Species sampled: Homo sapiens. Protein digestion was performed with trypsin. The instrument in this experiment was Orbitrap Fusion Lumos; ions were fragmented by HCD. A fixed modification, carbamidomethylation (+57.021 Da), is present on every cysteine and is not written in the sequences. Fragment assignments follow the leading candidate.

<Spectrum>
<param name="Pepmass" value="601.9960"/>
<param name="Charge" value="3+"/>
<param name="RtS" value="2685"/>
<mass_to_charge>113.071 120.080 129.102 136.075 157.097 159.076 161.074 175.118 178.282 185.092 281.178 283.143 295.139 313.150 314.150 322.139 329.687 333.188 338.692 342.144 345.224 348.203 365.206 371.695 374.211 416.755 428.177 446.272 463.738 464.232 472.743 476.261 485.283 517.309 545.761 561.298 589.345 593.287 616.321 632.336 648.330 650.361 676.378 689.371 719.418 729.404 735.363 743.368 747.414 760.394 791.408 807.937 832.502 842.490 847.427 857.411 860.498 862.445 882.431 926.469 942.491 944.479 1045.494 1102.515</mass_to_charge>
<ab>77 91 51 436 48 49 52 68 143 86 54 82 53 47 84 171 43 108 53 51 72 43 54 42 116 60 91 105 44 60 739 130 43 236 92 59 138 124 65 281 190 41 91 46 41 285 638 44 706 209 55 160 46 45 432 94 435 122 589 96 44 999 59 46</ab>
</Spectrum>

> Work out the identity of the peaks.
157.097: PS-CO internal
159.076: SA internal
175.118: y1+
185.092: PS internal
295.139: PSQ-H2O internal
313.150: PSQ internal
329.687: b6-H2O++
333.188: y3+
338.692: b6++
348.203: b3+
365.206: b7-H2O++
371.695: y7-H2O++
374.211: b7++
428.177: PSQD internal
446.272: y4+
463.738: y9-H2O++
464.232: y9-NH3++
472.743: y9++
476.261: b4+
517.309: y5+
589.345: b5+
632.336: y6+
676.378: b6+
719.418: a7+
729.404: b7-H2O+
743.368: y7-NH3+
747.414: b7+
760.394: y7+
832.502: a8+
842.490: b8-H2O+
847.427: y8+
860.498: b8+
926.469: y9-H2O+
944.479: y9+

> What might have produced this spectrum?
PLHQISAIPSQDAISAR
Certainty: 99%
Other possibilities: none

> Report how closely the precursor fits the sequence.
By calculation the m/z is 601.9952, which means an error of +1.3 ppm.

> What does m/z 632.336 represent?
That's y6+ at m/z 632.336, in other words the last 6 residues (DAISAR), charge 1+.

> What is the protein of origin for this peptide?
E3 ubiquitin-protein ligase MARCHF8 (MARCHF8, Q5T0T0), residues 4 to 20.